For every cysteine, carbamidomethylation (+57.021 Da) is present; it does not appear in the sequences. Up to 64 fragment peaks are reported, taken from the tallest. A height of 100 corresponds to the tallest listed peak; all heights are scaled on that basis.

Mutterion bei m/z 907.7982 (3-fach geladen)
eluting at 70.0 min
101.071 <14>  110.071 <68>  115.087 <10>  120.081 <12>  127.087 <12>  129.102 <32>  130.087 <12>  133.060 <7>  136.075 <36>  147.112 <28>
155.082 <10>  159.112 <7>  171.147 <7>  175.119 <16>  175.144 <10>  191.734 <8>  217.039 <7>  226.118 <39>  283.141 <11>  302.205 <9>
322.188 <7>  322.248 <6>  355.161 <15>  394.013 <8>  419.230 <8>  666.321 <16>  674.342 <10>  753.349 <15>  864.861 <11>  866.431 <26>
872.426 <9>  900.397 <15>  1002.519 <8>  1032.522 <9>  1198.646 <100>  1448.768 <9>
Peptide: VGPQEFTVASDAAHIPVQSEVNQAVK
Certainty: 0.60
Fragment matches:
101.07  imm Q
110.07  imm H
120.08  imm F
127.09  internal-GP-CO
129.10  a2
130.09  y1-NH3
147.11  y1
155.08  internal-GP
159.11  y3(2+)
226.12  internal-PQ
283.14  internal-GPQ
322.19  internal-AHI
355.16  internal-PQE
419.23  internal-FTVA
1002.52  y9
1032.52  b20(2+)
1198.65  y11
1448.77  y13

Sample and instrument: This one is from Phaeodactylum tricornutum. Sample details: strain: Pt1 CCMP2561; material: cells; time: 7 days. The protease here was trypsin. For these measurements the instrument was Q Exactive HF and fragmentation was done by HCD.